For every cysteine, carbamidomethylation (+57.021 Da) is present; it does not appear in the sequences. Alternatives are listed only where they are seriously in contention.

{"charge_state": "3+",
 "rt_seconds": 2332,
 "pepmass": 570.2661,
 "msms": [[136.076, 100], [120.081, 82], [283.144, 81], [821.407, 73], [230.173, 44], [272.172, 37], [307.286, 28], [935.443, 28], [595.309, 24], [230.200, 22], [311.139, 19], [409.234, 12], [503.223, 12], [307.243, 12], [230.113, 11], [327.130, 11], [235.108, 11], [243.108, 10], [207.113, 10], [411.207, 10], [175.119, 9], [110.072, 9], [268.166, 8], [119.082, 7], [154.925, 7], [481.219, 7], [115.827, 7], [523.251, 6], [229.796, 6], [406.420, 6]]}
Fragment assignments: 175.119: y1 +R; 272.172: y2 +P; 409.234: y3 +H; 595.309: y4 +W; 821.407: y6 +PE; 411.207: y6++; 935.443: y7 +N; 311.139: b2 +FY; 523.251: y8-H2O++; 283.144: a2; 207.113: internal YA-CO; 230.113: internal TQ; 235.108: internal YA; 243.108: internal QN; 110.072: Imm-H; 120.081: Imm-F; 136.076: Imm-Y
Putative peptide: FYYATQNPEWHPR [99%]
Modifications: none
Elemental formula: C81H105N21O21
Calculated mass: 1707.7794 Da
Precursor mass error: -1.7 ppm
Matched intensity: 75%
Bonds covered: 7 of 12
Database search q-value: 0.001
Measured neutral mass: 1707.776 Da

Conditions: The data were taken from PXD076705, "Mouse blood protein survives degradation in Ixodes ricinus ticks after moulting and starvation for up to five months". The sample was taken from Ixodes ricinus. Digestion: trypsin. Acquisition details: instrument Q Exactive HF, fragmentation HCD.